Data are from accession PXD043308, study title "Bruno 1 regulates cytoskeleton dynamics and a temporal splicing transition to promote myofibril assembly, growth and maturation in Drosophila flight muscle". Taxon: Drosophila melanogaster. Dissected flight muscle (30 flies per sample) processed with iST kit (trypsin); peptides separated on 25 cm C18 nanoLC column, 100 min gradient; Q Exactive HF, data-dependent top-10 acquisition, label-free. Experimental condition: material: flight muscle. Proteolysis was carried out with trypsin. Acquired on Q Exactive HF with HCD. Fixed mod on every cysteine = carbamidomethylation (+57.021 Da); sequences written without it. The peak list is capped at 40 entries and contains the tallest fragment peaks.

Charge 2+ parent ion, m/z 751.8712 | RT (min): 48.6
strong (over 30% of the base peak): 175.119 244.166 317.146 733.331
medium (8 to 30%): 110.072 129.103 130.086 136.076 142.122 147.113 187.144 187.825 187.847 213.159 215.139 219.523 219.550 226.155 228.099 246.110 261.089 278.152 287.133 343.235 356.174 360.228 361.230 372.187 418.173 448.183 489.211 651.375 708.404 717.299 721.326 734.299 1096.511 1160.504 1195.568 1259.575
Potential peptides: {"LTNDGM(ox)FHLDVPK": "90%"}
Elemental formula: C66H103N17O21S | Calculated mass: 1501.7235 Da | Precursor error: +2.9 ppm | Intensity explained: 36% | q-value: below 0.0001 | Order not fixed by the main ion series: L1-T2, N3-F7, H8-D10
Peak identities:
ion	m/z
y1	147.113
y2	244.166
y3	343.235
y6	708.404
b2	215.139
b10	1160.504
b11	1259.575
y1-H2O	129.103
y1-NH3	130.086
y2-H2O	226.155
b10-CH4SO	1096.511
b11-CH4SO	1195.568
a2	187.144
immonium H	110.072